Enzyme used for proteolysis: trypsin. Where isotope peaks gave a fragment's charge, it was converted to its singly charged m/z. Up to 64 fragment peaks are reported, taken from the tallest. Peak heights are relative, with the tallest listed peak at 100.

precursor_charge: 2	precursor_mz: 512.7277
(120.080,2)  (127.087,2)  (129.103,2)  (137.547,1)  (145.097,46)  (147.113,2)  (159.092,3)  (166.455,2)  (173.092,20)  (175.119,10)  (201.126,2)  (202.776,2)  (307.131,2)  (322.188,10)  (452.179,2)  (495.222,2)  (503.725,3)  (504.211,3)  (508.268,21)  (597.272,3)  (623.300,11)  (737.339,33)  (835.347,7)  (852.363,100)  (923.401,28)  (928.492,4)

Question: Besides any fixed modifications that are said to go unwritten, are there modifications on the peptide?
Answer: No, there is none to report.

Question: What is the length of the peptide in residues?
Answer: Residue count: 8.

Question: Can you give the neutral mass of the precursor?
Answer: Mass (neutral) 1023.441 Da, computed as (m/z − 1.00728) × 2.

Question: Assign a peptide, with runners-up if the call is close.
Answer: TADNDWFR (confidence 99%)

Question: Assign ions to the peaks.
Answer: 120.080 is F immonium, 145.097 is a2, 159.092 is W immonium, 173.092 is b2, 175.119 is y1, 322.188 is y2, 503.725 is parent-H2O++, 504.211 is parent-NH3++, 508.268 is y3, 623.300 is y4, 737.339 is y5, 835.347 is y6-NH3, 852.363 is y6, 923.401 is y7

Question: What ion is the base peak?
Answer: m/z 852.363 is labelled y6, which refers to the last 6 residues (DNDWFR), charge 1+.